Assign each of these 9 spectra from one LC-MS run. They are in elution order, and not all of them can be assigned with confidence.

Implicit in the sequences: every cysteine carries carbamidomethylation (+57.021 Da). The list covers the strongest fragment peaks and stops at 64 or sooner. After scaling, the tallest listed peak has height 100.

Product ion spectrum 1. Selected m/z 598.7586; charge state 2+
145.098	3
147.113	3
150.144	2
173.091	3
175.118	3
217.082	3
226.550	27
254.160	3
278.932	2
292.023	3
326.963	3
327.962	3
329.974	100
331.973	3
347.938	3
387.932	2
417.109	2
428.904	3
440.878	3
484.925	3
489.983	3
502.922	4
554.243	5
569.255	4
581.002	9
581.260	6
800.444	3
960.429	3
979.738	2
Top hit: ATDEEM[+15.9949]ESLR
Match confidence: 60%
Other candidates: none close
Peak identities: 175.118 -> y1, 173.091 -> b2, 960.429 -> y8-CH4SO, 554.243 -> y9-H2O++, 145.098 -> a2

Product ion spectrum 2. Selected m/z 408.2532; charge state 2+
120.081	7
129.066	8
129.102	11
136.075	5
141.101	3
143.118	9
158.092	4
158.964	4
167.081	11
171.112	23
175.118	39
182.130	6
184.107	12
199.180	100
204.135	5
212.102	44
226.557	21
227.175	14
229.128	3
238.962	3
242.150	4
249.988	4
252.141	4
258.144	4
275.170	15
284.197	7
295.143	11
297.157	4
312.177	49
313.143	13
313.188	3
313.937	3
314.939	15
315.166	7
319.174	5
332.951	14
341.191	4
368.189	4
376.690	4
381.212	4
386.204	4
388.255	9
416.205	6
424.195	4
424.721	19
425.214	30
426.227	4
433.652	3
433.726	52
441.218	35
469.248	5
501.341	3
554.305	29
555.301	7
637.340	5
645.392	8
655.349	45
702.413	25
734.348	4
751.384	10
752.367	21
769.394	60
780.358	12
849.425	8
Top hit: LGGSIIAGK
Match confidence: 90%
Other candidates: none close
PTMs: none
Elemental formula: C36H66N10O11
Precursor mass error: +0.7 ppm
Source protein: FAD dependent oxidoreductase domain-containing protein (FOMPIDRAFT_1143829, S8EC61)
Peak identities: 204.135 -> y2, 275.170 -> y3, 388.255 -> y4, 501.341 -> y5, 645.392 -> y7, 702.413 -> y8, 171.112 -> b2, 315.166 -> b4, 129.102 -> y1-H2O, 258.144 -> y3-NH3, 297.157 -> b4-H2O, 143.118 -> a2
Another precursor seems to contribute: LIGAPNTLEHR/3 at m/z 407.56, with 175.118 -> y1, 227.175 -> b2, 284.197 -> b3, 312.177 -> y2, 441.218 -> y3, 554.305 -> y4, 655.349 -> y5, 769.394 -> y6

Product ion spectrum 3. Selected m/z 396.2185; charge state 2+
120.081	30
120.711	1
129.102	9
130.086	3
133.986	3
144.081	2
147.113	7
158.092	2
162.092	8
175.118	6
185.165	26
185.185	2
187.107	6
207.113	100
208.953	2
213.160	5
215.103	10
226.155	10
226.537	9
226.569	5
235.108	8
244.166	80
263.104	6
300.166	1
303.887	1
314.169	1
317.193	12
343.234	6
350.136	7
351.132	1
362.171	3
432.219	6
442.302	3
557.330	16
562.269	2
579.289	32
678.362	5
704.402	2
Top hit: SFDVVPK
Match confidence: 99%
Other candidates: none close
PTMs: none
Elemental formula: C37H58N8O11
Precursor mass error: -0.1 ppm
Source protein: Uncharacterized protein (FOMPIDRAFT_1156848, S8FTQ8)
Peak identities: 147.113 -> y1, 244.166 -> y2, 343.234 -> y3, 442.302 -> y4, 557.330 -> y5, 704.402 -> y6, 235.108 -> b2, 350.136 -> b3, 129.102 -> y1-H2O, 130.086 -> y1-NH3, 226.155 -> y2-H2O, 207.113 -> a2, 187.107 -> int DV-CO, 215.103 -> int DV, 263.104 -> int FD, 314.169 -> int DVV, 362.171 -> int FDV, 120.081 -> F immonium

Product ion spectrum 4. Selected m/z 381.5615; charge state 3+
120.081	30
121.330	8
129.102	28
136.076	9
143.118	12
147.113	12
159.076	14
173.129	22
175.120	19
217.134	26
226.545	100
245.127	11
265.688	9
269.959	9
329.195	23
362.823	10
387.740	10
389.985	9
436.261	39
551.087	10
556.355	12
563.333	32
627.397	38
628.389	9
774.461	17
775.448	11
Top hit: TGLPFAVKPGR
Match confidence: 99%
Other candidates: none close
PTMs: none
Elemental formula: C53H87N15O13
Precursor mass error: +1.7 ppm
Source protein: Vacuolar protein sorting-associated protein 13 (FOMPIDRAFT_1113832, S8FSZ5)
Peak identities: 175.120 -> y1, 329.195 -> y3, 556.355 -> y5, 627.397 -> y6, 774.461 -> y7, 387.740 -> y7++, 436.261 -> y8++, 159.076 -> b2, 120.081 -> F immonium

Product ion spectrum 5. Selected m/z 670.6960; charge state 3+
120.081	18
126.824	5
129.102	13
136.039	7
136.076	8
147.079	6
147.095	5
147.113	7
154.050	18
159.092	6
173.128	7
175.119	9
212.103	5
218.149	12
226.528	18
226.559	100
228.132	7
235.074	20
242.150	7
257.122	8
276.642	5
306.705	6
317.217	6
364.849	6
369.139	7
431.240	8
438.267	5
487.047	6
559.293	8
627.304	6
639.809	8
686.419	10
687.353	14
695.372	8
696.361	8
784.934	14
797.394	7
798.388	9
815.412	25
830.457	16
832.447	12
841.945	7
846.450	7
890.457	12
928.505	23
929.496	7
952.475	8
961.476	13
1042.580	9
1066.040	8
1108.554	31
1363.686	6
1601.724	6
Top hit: QTLLQEQQLLQQQQQR
Match confidence: 90%
Other candidates: none close
PTMs: none
Elemental formula: C84H144N28O29
Precursor mass error: +0.4 ppm
Source protein: mRNA decay factor PAT1 domain-containing protein (FOMPIDRAFT_1162721, S8E7U4)
Peak identities: 175.119 -> y1, 431.240 -> y3, 559.293 -> y4, 687.353 -> y5, 815.412 -> y6, 928.505 -> y7, 798.388 -> y6-NH3, 212.103 -> b2-H2O, 438.267 -> b4-H2O, 695.372 -> b6-H2O, 696.361 -> b6-NH3, 952.475 -> b8-NH3

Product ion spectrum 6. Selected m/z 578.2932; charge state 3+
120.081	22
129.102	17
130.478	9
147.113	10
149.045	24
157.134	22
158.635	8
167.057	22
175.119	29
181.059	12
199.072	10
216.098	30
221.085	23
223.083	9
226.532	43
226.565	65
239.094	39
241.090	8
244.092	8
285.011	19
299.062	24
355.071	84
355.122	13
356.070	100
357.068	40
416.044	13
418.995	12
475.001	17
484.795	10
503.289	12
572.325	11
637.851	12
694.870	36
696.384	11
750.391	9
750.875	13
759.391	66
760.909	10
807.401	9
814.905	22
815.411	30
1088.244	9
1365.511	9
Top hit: SQENMIRELEQTVR
Match confidence: 90%
Other candidates: none close
PTMs: none
Elemental formula: C70H121N23O26S
Precursor mass error: +0.2 ppm
Source protein: Enhancer of mRNA-decapping protein 4 WD40 repeat region domain-containing protein (FOMPIDRAFT_1026825, S8ESN7)
Peak identities: 175.119 -> y1, 503.289 -> y4, 572.325 -> y9++, 637.851 -> y10++, 694.870 -> y11++, 759.391 -> y12++, 216.098 -> b2, 750.391 -> y12-H2O++, 750.875 -> y12-NH3++, 814.905 -> y13-NH3++, 199.072 -> b2-NH3, 815.411 -> y13-NH3++ M+1

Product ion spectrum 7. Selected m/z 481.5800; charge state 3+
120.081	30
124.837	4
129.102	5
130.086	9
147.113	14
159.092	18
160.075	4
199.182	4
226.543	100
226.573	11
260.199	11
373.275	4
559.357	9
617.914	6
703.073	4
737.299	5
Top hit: M[+15.9949]RFNDGFWLLK
Match confidence: 99%
Other candidates: none close
PTMs: oxidation on M1
Elemental formula: C68H99N17O16S
Precursor mass error: +0.4 ppm
Source protein: alpha-D-xyloside xylohydrolase (FOMPIDRAFT_41842, S8G6T4)
Peak identities: 147.113 -> y1, 260.199 -> y2, 373.275 -> y3, 559.357 -> y4, 737.299 -> b6, 129.102 -> y1-H2O, 130.086 -> y1-NH3, 120.081 -> F immonium, 159.092 -> W immonium

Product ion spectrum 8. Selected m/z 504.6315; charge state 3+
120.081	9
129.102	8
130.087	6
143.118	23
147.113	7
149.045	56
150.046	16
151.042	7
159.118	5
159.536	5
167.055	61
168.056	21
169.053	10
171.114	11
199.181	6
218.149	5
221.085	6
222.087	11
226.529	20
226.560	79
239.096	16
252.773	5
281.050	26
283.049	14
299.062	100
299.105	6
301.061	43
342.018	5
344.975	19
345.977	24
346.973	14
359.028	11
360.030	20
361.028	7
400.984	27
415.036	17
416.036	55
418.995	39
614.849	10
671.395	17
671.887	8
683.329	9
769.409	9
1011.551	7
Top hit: AVLGVLDRVEEIAK
Match confidence: 90%
Other candidates: none close
PTMs: none
Elemental formula: C67H118N18O21
Precursor mass error: +0.5 ppm
Source protein: Serine/threonine-protein phosphatase 2A activator (FOMPIDRAFT_1154149, S8EUG0)
Peak identities: 147.113 -> y1, 218.149 -> y2, 614.849 -> y11++, 671.395 -> y12++, 171.114 -> b2, 129.102 -> y1-H2O, 130.087 -> y1-NH3, 143.118 -> a2

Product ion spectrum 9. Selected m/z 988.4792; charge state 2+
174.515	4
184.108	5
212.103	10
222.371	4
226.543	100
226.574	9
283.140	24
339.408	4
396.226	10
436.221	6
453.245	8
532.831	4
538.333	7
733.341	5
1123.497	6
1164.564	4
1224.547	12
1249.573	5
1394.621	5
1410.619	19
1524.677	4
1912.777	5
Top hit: GLPNAIWTDQFDNTANAK
Match confidence: 90%
Other candidates: none close
PTMs: none
Elemental formula: C87H130N24O29
Precursor mass error: +0.1 ppm
Source protein: Cysteine synthase 1 (FOMPIDRAFT_147362, S8EH82)
Peak identities: 733.341 -> y7, 1123.497 -> y10, 1224.547 -> y11, 1410.619 -> y12, 453.245 -> b5, 436.221 -> b5-NH3, 283.140 -> int PNA, 396.226 -> int LPNA

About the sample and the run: Organism(s): Fomitopsis pinicola. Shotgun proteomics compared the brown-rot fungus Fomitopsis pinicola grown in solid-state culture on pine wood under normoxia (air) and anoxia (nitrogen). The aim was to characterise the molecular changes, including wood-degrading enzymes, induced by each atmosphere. Digestion: trypsin. These spectra were measured on Orbitrap Exploris 480.